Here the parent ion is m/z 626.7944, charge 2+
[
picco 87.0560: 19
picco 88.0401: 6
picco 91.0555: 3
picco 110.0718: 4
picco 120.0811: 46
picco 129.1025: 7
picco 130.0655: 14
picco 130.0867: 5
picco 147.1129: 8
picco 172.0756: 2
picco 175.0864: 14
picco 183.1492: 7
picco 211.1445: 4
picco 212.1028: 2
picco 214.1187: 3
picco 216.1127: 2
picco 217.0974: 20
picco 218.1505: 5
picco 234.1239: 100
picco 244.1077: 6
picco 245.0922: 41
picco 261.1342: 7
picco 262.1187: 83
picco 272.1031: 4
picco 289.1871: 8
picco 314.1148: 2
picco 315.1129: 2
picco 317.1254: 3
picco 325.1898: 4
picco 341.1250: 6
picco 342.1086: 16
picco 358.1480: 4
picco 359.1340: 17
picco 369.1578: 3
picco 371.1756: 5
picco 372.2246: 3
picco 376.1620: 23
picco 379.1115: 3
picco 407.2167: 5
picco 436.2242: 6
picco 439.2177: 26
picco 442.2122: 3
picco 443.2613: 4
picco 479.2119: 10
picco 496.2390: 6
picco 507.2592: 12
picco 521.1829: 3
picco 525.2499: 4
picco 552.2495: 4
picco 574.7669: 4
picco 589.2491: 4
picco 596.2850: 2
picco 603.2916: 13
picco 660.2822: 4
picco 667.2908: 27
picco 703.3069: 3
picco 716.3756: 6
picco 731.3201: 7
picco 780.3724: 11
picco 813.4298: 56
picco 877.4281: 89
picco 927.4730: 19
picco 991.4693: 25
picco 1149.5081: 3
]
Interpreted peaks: 87.0560 (a1); 120.0811 (imm(F)); 129.1025 (y1-H2O); 130.0867 (y1-NH3); 147.1129 (y1); 183.1492 (internal PL-CO); 211.1445 (internal PL); 212.1028 (internal NP); 218.1505 (y2); 234.1239 (a2); 244.1077 (b2-H2O); 245.0922 (b2-NH3); 262.1187 (b2); 289.1871 (y3); 325.1898 (internal NPL); 358.1480 (b3-H2O); 359.1340 (b3-NH3); 371.1756 (internal PLC(cam)); 372.2246 (y4-CH4SO); 376.1620 (b3); 379.1115 (internal C(cam)AM(ox)); 407.2167 (y8-CH4SO^2); 436.2242 (y4); 439.2177 (y8^2); 442.2122 (internal PLC(cam)A); 443.2613 (y5-CH4SO); 496.2390 (y9^2); 507.2592 (y5); 589.2491 (internal PLC(cam)AM(ox)); 603.2916 (y6-CH4SO); 660.2822 (internal PLC(cam)AM(ox)A); 667.2908 (y6); 716.3756 (y7-CH4SO); 780.3724 (y7); 813.4298 (y8-CH4SO); 877.4281 (y8); 927.4730 (y9-CH4SO); 991.4693 (y9)
Proposed peptides:
- NFNPLC(cam)AM(ox)AAK 99%
PTMs: carbamidomethylation on C6 and oxidation on M8 | Monoisotopic mass: 1251.5740 Da | Cleavages seen: 9 of 10 | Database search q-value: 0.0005 | Protein: Succinyl-CoA:3-ketoacid coenzyme A transferase subunit A (scoA, P56006) | Residues: 173-183 | Protein's organism: Helicobacter pylori | Order not shown by the fragments: N1-F2

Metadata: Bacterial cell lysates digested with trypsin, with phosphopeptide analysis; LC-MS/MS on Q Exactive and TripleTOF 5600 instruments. Recorded for this sample: organism: Helicobacter pylori. The sample was digested using trypsin.